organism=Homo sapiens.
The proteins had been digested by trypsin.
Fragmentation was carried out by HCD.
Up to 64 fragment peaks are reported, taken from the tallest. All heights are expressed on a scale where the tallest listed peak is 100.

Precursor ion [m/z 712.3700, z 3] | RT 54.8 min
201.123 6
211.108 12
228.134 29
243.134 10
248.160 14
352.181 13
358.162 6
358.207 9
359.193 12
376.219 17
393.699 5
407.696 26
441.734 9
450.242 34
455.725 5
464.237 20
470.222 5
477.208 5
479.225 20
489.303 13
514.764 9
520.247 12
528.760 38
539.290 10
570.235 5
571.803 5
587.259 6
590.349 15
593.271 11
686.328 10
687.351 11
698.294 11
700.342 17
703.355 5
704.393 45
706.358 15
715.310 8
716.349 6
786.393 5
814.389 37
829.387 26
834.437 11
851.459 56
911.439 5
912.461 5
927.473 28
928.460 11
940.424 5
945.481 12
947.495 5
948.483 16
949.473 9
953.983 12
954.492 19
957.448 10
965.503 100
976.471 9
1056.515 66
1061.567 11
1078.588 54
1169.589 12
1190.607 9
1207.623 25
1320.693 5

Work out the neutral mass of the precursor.
2134.088 Da = 3 × (m/z − 1.00728).

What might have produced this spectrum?
VQEK[Acetyl]C[Carbamidomethyl]QLEINFNTLQTK (85%) or [Acetyl]-VQEKC[Carbamidomethyl]QLEINFNTLQTK (15%)

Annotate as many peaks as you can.
mz,ion
211.108,b2-17
228.134,b2
243.134,internal-LE
248.160,y2
358.207,y3-18
359.193,y3-17
376.219,y3
455.725,b7-18^2
477.208,internal-NFNT
489.303,y4
520.247,b8-18^2
590.349,y5
704.393,y6
706.358,parent-18^3
716.349,b11^2
834.437,y7-17
851.459,y7
911.439,b7-17
928.460,b7
945.481,y15-18^2
947.495,y8-18
948.483,y8-17
954.492,y15^2
965.503,y8
1061.567,y9-17
1078.588,y9
1190.607,y10-17
1207.623,y10

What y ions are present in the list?
y2, y3, y4, y5, y6, y7, y8, y9, y10 and y15.

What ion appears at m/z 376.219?
The m/z 376.219 peak is y3, meaning the last 3 residues (QTK), charge 1+.

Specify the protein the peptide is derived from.
Alpha-actinin-1 (ACTN1, P12814), residues 328 to 344 (not unique: other genes encoding it, 2).